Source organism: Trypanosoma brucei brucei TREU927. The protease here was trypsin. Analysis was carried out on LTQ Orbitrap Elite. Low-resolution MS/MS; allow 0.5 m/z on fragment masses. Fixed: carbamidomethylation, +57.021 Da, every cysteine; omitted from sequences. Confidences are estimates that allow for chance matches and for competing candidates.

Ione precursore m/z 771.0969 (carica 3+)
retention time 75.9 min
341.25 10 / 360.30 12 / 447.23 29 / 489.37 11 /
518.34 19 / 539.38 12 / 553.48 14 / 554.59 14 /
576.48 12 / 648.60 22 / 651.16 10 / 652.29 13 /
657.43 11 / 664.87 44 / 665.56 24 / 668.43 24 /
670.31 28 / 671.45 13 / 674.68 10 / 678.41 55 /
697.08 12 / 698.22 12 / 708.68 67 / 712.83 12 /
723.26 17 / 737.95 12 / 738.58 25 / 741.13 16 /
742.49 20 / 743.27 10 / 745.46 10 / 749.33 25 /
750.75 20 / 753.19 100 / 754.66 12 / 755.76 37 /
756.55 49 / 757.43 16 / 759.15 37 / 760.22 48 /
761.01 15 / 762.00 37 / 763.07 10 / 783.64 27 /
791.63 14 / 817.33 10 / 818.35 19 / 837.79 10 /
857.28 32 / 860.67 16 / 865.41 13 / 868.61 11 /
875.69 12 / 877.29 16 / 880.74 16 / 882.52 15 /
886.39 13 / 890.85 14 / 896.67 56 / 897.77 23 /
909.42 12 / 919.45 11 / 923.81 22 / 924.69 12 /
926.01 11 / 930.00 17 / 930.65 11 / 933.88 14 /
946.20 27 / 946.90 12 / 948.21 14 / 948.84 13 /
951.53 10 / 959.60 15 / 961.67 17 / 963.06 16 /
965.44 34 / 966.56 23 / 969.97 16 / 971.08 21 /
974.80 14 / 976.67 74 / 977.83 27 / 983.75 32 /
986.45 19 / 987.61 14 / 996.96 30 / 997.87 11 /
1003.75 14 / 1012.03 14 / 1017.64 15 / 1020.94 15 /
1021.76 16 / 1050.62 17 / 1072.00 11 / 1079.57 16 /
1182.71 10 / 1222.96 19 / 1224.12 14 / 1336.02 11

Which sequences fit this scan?
IVQLSEILSPAAIGQICASVNK
Certainty: almost certain
Lower-ranked matches: none

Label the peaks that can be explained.
360.30: y3, 447.23: y4, 518.34: y5, 678.41: y6, 791.63: y7, 919.45: y8, 664.87: y13^2+, 708.68: y14^2+, 886.39: y17^2+, 986.45: y19^2+, 341.25: b3, 783.64: b7, 896.67: b8, 983.75: b9, 576.48: b11^2+, 1222.96: b12, 1336.02: b13, 668.43: b13^2+, 697.08: b14^2+, 976.67: y9 or b19^2+, 1224.12: b12 M+1

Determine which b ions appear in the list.
b3, b7, b8, b9, b11, b12, b13 and b14.

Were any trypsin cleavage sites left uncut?
None were missed.

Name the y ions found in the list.
y3, y4, y5, y6, y7, y8, y13, y14, y17 and y19.